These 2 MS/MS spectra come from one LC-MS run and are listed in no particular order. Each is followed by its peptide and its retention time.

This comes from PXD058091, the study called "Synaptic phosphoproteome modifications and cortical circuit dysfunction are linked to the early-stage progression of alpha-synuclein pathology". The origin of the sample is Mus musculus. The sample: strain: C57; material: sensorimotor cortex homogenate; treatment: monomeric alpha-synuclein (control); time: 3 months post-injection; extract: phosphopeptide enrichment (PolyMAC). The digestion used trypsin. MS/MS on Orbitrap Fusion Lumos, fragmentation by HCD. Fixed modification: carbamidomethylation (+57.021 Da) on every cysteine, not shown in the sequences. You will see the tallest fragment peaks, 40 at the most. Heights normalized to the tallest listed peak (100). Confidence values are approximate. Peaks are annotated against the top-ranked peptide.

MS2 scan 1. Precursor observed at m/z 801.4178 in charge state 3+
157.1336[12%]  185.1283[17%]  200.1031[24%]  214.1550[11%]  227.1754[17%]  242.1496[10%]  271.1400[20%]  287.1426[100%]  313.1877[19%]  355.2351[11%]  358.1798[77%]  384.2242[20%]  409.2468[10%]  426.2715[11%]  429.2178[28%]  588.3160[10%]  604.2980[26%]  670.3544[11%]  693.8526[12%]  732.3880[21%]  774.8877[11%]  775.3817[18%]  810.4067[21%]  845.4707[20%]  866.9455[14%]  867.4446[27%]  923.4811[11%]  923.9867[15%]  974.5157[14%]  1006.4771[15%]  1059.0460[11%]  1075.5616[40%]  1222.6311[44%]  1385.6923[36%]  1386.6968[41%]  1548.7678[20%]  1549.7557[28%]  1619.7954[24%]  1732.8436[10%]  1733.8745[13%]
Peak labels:
mz,ion
157.1336,int IA-CO
185.1283,int IA
200.1031,int AQ
214.1550,int QL-CO
227.1754,int LL
242.1496,int QL
271.1400,int AAQ
287.1426,b2
313.1877,int AQL
355.2351,int QLL
358.1798,b3
384.2242,int IAAQ
426.2715,int AQLL
429.2178,b4
604.2980,y5
670.3544,b6
732.3880,y6
774.8877,y12++
810.4067,y13++
845.4707,y7
866.9455,y14++
867.4446,y14++ M+1
923.4811,y15++
923.9867,y15++ M+1
974.5157,y8
1006.4771,b17-NH3++
1075.5616,y9
1222.6311,y10
1385.6923,y11
1386.6968,y11 M+1
1548.7678,y12
1619.7954,y13
Putative IDs:
  [Acetyl]-MIAAQLLAYYFTELKDDQVK, secure
RT (min): 105.7

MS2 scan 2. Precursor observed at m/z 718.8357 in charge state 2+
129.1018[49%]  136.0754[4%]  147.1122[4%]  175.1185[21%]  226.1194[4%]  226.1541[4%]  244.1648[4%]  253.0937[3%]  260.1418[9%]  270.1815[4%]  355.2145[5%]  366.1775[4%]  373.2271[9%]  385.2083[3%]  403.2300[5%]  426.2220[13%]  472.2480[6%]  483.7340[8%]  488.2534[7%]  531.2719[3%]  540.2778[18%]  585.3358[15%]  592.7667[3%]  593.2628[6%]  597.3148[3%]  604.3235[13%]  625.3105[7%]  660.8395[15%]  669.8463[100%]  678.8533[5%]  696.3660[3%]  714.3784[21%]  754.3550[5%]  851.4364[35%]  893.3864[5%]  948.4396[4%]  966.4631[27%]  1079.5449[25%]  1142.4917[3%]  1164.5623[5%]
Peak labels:
mz,ion
175.1185,y1
253.0937,int DH
260.1418,b2
355.2145,b3-H2O
366.1775,int LDH
373.2271,b3
403.2300,y3
426.2220,y7-H3PO4++
472.2480,y4-H3PO4
483.7340,y8-H3PO4++
488.2534,b4
540.2778,y9-H3PO4++
585.3358,y5-H3PO4
597.3148,a5
604.3235,y10-H3PO4++
625.3105,b5
669.8463,prec-H3PO4++
714.3784,y6-H3PO4
754.3550,b6
851.4364,y7-H3PO4
966.4631,y8-H3PO4
1079.5449,y9-H3PO4
1164.5623,b10-H3PO4
Putative IDs:
  MKLDHELS[Phospho]LDR, secure
RT (min): 42.4